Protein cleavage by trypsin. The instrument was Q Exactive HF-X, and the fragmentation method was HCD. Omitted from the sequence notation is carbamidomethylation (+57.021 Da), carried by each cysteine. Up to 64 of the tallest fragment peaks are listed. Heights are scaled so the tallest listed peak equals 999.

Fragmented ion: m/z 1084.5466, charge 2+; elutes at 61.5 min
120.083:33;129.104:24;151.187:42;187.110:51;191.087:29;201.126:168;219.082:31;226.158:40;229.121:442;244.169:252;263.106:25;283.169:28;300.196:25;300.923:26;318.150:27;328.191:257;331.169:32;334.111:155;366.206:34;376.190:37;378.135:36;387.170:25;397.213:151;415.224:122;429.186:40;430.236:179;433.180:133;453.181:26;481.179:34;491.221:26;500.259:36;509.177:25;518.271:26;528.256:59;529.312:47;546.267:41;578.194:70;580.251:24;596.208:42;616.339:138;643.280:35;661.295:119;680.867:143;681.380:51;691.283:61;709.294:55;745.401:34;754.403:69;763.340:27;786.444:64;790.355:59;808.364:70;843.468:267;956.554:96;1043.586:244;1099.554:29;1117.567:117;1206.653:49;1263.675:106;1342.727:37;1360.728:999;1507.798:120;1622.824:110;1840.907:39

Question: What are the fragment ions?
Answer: 120.083 (imm F), 129.104 (y1-H2O), 187.110 (int. VS), 191.087 (int. SM-CO), 201.126 (a2), 219.082 (int. SM), 226.158 (y2-H2O), 229.121 (b2), 244.169 (y2), 263.106 (int. DF), 300.196 (a3), 318.150 (int. VSM), 328.191 (b3), 334.111 (int. SMD), 397.213 (b4-H2O), 415.224 (b4), 430.236 (y4), 433.180 (int. VSMD), 481.179 (int. SMDF), 518.271 (a5), 528.256 (b5-H2O), 546.267 (b5), 616.339 (y6), 643.280 (b6-H2O), 661.295 (b6), 680.867 (y14^2+), 745.401 (y15-H2O^2+), 754.403 (y15^2+), 786.444 (y8), 790.355 (b7-H2O), 808.364 (b7), 843.468 (y9), 956.554 (y10), 1043.586 (y11), 1206.653 (y12), 1263.675 (y13), 1342.727 (y14-H2O), 1360.728 (y14), 1507.798 (y15), 1622.824 (y16), 1840.907 (y18)

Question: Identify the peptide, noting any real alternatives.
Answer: DLVSMDFPGYSIGGLSVGEPK (99%)

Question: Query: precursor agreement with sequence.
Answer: m/z calculated: 1084.5326. Resulting error: +12.9 ppm.

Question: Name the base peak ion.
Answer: m/z 1360.728, ion y14, the last 14 residues (PGYSIGGLSVGEPK), charge 1+.

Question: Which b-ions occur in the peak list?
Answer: b2, b3, b4, b5, b6 and b7.

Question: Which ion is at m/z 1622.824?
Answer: m/z 1622.824, ion y16, the last 16 residues (DFPGYSIGGLSVGEPK), charge 1+.